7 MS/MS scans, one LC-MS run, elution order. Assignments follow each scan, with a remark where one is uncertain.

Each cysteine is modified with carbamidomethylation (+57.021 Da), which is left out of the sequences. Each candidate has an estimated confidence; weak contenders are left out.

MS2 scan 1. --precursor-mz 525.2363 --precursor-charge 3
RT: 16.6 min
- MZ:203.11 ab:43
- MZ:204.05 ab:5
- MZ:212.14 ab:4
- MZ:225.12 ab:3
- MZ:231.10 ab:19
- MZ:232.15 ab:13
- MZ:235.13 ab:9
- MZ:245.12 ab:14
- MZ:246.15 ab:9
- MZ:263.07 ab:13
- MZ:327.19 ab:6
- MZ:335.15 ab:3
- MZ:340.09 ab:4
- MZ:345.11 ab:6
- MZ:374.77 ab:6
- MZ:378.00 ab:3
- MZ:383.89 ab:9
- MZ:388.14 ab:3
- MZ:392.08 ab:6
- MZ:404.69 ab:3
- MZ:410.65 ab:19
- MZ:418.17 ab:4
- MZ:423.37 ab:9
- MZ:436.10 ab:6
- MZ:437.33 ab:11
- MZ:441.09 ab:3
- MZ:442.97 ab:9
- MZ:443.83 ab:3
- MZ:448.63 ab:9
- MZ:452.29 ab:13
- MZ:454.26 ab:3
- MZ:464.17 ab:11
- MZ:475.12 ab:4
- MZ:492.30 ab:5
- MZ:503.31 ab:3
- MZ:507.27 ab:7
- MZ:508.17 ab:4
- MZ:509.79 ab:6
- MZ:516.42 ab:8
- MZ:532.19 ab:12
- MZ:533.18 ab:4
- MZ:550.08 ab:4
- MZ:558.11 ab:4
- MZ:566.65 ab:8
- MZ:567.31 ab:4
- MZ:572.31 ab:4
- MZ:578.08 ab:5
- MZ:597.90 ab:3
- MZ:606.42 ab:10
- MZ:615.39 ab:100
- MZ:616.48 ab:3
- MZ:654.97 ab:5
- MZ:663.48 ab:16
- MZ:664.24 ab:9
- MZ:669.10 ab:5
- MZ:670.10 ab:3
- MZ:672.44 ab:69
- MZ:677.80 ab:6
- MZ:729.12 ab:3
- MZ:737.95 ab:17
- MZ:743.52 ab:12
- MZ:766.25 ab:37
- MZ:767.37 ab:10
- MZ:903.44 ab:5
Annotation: [(418.17, "y4"), (475.12, "y5 +G"), (532.19, "y6 +G"), (335.15, "y7(2+) +H"), (766.25, "y8 +P"), (383.89, "y8(2+)"), (903.44, "y9 +H"), (452.29, "y9(2+)"), (509.79, "y10(2+) +D"), (566.65, "y11(2+) +N"), (615.39, "y12(2+) +P"), (410.65, "y12(3+)"), (672.44, "y13(2+) +N"), (737.95, "y14(2+) +M"), (231.10, "b2 +VM"), (345.11, "b3 +N"), (606.42, "y12-H2O(2+)"), (203.11, "a2"), (448.63, "y13(3+) or b13(3+)"), (533.18, "y6+i"), (767.37, "y8+i")]
Ranking:
1. VMNPNDHPHGGGEGR - confident

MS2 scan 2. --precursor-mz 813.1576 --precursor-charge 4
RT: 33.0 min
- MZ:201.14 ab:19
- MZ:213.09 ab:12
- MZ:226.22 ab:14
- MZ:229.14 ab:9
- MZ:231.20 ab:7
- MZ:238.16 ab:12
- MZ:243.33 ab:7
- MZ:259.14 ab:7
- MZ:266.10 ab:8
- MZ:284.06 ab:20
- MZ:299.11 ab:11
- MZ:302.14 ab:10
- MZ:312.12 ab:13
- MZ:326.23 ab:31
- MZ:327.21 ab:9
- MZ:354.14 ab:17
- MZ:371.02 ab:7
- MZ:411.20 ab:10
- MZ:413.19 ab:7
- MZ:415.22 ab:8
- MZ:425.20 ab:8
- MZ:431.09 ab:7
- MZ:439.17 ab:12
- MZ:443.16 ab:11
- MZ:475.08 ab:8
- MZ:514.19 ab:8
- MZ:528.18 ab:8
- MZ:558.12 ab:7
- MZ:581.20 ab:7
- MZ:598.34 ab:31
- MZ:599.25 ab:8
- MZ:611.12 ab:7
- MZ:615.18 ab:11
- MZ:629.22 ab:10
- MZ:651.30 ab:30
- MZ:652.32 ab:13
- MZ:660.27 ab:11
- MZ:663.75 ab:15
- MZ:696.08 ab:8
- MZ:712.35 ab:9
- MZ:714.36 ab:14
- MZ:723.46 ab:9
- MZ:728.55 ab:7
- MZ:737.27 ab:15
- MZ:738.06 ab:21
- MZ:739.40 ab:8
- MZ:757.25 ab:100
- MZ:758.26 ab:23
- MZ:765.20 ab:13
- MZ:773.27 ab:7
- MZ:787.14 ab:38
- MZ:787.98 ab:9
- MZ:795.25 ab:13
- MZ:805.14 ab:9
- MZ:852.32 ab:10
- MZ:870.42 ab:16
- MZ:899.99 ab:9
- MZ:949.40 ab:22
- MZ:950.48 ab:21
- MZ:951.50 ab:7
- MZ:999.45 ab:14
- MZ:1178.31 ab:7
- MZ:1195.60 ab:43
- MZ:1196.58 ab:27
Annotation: [(312.12, "y2 +HR"), (425.20, "y3 +I"), (213.09, "y3(2+)"), (651.30, "y5 +PE"), (326.23, "y5(2+)"), (765.20, "y6 +N"), (852.32, "y7 +S"), (949.40, "y8 +P"), (528.18, "b4"), (712.35, "b6 +LA"), (663.75, "b11(2+)"), (737.27, "b12(2+) +F"), (787.14, "b13(2+) +V"), (652.32, "y5+i")]
Ranking:
1. K[Butyryl]AEELAEKHGYFVPQQFNNPSNPEIHR - probable

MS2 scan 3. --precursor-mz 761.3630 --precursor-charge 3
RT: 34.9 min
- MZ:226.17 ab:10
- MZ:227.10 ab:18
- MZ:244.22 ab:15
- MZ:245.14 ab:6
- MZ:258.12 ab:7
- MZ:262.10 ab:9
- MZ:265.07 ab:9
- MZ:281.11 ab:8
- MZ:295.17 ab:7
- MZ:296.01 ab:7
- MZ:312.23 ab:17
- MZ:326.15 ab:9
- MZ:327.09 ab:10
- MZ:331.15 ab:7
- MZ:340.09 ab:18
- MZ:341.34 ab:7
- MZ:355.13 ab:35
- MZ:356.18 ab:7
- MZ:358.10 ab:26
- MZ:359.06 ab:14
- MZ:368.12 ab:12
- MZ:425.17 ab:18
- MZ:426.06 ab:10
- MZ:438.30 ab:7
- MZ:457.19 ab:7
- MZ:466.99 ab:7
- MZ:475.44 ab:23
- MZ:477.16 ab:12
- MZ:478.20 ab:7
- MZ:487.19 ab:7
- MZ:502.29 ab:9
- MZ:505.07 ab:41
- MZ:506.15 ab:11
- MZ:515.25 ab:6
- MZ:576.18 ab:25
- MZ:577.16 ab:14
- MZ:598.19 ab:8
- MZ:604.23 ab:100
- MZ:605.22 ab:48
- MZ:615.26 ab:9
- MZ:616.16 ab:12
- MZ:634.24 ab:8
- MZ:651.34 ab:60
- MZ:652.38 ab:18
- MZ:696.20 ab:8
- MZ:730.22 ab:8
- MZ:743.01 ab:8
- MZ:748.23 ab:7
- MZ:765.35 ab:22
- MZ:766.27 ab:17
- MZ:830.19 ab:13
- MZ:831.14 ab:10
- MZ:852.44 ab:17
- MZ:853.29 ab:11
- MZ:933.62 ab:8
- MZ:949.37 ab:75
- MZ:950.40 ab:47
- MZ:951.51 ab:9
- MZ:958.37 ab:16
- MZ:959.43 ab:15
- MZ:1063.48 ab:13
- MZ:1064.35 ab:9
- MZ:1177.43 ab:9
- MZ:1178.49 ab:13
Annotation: [(312.23, "y2 +HR"), (425.17, "y3 +I"), (651.34, "y5 +PE"), (326.15, "y5(2+)"), (765.35, "y6 +N"), (852.44, "y7 +S"), (949.37, "y8 +P"), (475.44, "y8(2+)"), (1063.48, "y9 +N"), (355.13, "y9(3+)"), (1177.43, "y10 +N"), (358.10, "b3 +HGY"), (505.07, "b4 +F"), (604.23, "b5 +V"), (830.19, "b7 +PQ[Deamidated]"), (958.37, "b8 +Q"), (295.17, "y2-NH3"), (634.24, "y5-NH3"), (748.23, "y6-NH3"), (340.09, "b3-H2O"), (487.19, "b4-H2O"), (477.16, "a4"), (506.15, "b4+i"), (605.22, "b5+i"), (652.38, "y5+i"), (853.29, "y7+i"), (950.40, "y8+i"), (1064.35, "y9+i")]
Ranking:
1. HGYFVPQ[Deamidated]QFNNPSNPEIHR - possible
2. HGYFVPQQFN[Deamidated]NPSNPEIHR - unlikely
3. HGYFVPQQ[Deamidated]FNNPSNPEIHR - unlikely
4. HGYFVPQQFNN[Deamidated]PSNPEIHR - unlikely
The fragments leave the site open.

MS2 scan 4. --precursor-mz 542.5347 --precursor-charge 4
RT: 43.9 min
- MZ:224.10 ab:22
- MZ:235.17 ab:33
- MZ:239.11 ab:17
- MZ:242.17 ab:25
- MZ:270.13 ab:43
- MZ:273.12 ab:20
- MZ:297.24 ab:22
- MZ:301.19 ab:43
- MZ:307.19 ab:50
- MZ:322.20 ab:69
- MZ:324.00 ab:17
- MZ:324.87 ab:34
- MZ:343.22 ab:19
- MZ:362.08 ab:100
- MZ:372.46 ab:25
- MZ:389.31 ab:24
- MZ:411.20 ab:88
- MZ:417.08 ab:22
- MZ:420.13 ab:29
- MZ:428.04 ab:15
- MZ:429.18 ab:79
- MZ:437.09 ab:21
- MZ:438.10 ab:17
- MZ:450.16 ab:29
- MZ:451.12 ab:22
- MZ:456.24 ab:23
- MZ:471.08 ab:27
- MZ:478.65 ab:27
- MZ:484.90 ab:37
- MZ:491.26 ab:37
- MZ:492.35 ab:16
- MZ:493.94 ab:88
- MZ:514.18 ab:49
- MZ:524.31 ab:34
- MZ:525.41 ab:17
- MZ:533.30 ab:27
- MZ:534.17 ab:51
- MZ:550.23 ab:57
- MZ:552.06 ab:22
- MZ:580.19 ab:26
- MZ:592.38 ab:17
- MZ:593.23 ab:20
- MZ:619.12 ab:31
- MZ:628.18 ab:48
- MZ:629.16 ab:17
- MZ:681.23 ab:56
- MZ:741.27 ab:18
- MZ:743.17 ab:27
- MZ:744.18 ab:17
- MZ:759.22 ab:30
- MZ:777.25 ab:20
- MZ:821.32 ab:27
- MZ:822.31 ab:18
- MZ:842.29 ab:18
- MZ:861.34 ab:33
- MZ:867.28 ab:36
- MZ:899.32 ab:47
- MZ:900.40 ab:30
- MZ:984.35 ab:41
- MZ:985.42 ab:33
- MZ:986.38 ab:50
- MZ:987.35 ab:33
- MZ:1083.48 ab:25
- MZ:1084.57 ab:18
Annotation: [(307.19, "y2 +CK"), (420.13, "y3 +L"), (491.26, "y4 +A"), (628.18, "y5 +H"), (741.27, "y6 +L"), (842.29, "y7 +T"), (899.32, "y8 +G"), (450.16, "y8(2+)"), (986.38, "y9 +S"), (493.94, "y9(2+)"), (362.08, "y10(3+) +P"), (242.17, "b2 +IK"), (821.32, "b7"), (411.20, "b7(2+)"), (984.35, "b8 +Y"), (224.10, "b2-H2O"), (533.30, "b9-H2O(2+) or y10-H2O(2+)"), (1083.48, "y10 or b9"), (492.35, "y4+i"), (629.16, "y5+i"), (822.31, "b7+i"), (900.40, "y8+i"), (987.35, "y9+i")]
Ranking:
1. IKPGDFYYVPSGTLHALCK isolated at M+1 - confident

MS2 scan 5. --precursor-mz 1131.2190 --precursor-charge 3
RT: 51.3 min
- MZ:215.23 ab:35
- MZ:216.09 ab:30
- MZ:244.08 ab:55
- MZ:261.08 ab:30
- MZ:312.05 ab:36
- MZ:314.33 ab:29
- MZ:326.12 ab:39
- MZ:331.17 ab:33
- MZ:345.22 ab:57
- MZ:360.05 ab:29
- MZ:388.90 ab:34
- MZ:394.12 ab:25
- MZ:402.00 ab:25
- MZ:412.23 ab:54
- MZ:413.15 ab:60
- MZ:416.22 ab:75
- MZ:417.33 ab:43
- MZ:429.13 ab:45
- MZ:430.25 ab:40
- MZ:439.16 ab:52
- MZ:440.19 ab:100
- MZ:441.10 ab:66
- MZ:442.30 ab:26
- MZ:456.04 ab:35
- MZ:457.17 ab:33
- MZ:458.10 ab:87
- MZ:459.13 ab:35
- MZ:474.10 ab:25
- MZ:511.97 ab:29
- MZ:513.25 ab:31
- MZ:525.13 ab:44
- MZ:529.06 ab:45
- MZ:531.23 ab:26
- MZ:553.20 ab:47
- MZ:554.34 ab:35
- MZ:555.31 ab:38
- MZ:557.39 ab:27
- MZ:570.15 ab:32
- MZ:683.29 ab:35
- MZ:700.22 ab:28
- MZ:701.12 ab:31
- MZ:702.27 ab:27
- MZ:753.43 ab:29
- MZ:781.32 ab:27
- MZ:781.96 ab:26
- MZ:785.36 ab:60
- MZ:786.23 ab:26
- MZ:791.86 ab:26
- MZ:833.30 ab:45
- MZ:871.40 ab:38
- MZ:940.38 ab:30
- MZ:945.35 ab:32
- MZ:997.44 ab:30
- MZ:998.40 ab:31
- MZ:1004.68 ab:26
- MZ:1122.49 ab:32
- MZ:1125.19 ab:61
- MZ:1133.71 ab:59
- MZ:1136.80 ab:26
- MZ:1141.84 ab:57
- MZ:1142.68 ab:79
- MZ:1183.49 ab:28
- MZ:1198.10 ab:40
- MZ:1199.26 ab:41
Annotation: [(312.05, "y2 +HR"), (785.36, "y6"), (997.44, "y8 +PD"), (1141.84, "y20(2+)"), (244.08, "b2 +KD"), (345.22, "b3 +T"), (458.10, "b4 +I"), (557.39, "b5 +V"), (1133.71, "b20(2+)"), (459.13, "b4+i"), (786.23, "y6+i")]
Ranking:
1. KDTIVFCMIGAANRDPEAFEQPDVFNIHR isolated at M+1 - likely
2. KDTIVFCMIGAAN[Deamidated]RDPEAFEQPDVFNIHR - unlikely
The 1 Da shift has two readings: isotope or deamidation.

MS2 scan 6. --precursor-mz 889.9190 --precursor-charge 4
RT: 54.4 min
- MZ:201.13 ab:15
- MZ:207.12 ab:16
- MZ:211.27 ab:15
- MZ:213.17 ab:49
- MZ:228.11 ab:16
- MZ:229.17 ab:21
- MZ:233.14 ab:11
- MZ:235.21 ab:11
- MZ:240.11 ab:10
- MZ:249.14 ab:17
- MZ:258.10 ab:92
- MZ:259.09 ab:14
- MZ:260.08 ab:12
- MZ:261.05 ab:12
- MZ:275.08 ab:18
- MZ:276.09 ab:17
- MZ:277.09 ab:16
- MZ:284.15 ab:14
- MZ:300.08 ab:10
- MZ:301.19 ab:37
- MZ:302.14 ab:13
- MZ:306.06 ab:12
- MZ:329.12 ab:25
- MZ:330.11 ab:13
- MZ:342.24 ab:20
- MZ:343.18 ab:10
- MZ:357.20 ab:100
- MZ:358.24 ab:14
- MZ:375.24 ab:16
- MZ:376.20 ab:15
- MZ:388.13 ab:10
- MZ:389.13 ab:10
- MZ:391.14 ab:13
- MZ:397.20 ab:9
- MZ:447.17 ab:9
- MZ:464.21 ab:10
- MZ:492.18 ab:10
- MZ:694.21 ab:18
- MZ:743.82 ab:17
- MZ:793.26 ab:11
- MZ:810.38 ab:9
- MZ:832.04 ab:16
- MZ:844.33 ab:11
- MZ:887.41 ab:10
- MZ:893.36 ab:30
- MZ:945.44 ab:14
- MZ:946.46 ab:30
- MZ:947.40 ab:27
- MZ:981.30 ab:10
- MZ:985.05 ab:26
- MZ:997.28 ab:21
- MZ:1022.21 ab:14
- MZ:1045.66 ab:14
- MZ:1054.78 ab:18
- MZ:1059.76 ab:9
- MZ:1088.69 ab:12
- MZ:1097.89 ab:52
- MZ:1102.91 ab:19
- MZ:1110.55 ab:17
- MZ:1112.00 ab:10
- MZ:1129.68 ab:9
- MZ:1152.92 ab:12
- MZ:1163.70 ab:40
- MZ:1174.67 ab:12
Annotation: [(357.20, "y3 +PLK"), (844.33, "y8"), (945.44, "y9 +T"), (1129.68, "y11 +AL"), (981.30, "y17(2+)"), (1045.66, "y18(2+) +E"), (1174.67, "y20(2+) +EE"), (893.36, "y23(3+) +PMT"), (258.10, "b3 +GEA"), (329.12, "b4 +A"), (492.18, "b5 +Y"), (240.11, "b3-H2O"), (301.19, "a4"), (358.24, "y3+i")]
Ranking:
1. GEAAYLNCPMTEEEFDRFHEALTSAETVPLK isolated at M+1 - probable

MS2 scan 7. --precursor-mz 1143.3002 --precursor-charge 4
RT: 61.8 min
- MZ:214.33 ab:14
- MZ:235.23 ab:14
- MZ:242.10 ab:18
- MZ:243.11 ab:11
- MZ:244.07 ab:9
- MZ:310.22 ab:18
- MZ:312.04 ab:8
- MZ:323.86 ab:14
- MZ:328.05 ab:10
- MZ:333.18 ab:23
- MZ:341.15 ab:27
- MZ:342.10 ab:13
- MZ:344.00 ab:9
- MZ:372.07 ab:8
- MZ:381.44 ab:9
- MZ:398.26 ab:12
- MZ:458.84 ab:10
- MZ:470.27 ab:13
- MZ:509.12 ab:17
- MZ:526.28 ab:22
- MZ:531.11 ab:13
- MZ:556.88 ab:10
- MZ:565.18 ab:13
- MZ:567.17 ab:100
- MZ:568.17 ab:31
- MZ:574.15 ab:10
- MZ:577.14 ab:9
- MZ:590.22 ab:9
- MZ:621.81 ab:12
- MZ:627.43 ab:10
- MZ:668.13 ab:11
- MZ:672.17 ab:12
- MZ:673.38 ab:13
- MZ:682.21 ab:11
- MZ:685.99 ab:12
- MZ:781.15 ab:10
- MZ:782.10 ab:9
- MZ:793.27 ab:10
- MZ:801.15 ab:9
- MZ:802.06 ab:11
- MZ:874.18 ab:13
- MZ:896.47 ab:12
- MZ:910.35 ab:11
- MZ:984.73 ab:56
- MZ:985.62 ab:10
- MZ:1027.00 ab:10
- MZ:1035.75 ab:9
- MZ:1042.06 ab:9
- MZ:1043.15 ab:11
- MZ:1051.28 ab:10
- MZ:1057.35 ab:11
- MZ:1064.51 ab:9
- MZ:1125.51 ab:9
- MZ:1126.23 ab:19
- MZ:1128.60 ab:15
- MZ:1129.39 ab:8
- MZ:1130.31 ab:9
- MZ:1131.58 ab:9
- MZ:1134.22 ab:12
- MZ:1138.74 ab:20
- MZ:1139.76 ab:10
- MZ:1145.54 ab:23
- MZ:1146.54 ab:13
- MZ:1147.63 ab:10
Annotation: [(333.18, "y2 +WK"), (470.27, "y3 +H"), (567.17, "y4 +P"), (682.21, "y5 +D"), (910.35, "y7 +EV"), (1126.23, "y19(2+)"), (242.10, "b2 +QL"), (341.15, "b3 +V"), (398.26, "b4 +G"), (526.28, "b5 +Q"), (1138.74, "parent-H2O(4+)"), (568.17, "y4+i")]
Ranking:
1. QLVGQYENQSLQMTVDLENQLIHDSEGNQISFEVDPHWK isolated at M+1 - likely

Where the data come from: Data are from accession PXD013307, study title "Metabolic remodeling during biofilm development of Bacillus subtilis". Species sampled: Bacillus subtilis subsp. subtilis NCIB 3610 = ATCC 6051 = DSM 10. Digestion protease: trypsin. Method used for fragmentation: HCD. MS2 resolution: low (0.5 m/z tolerance).